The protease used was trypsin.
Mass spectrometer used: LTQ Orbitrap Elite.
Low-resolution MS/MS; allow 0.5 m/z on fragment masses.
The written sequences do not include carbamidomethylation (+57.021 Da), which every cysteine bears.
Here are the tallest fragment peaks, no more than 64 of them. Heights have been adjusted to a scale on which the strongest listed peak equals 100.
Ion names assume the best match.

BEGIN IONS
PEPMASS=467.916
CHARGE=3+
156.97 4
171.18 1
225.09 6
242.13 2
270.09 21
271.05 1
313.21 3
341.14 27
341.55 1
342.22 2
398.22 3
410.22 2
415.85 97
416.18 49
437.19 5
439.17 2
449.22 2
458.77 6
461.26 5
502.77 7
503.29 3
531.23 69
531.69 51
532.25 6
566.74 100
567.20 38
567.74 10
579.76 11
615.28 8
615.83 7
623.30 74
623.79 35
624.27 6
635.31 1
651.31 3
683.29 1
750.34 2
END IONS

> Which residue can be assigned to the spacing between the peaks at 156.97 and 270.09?
The match is leucine or isoleucine (L/I): gap 113.12, residue mass 113.08.

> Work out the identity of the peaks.
416.18 = y3; 531.23 = y4; 437.19 = y7(2+); 502.77 = y8(2+); 531.69 = y9(2+); 566.74 = y10(2+); 623.30 = y11(2+); 415.85 = y11(3+); 156.97 = b2; 270.09 = b3; 341.14 = b4; 242.13 = a3; 615.28 = a7 or y11-NH3(2+)

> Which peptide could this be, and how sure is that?
GVIAGMNPMDLKR (0.99)

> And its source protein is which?
Chaperonin GroEL (groEL, A0A1E7YW66), residues 106 to 118.

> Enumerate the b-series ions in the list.
b2, b3 and b4.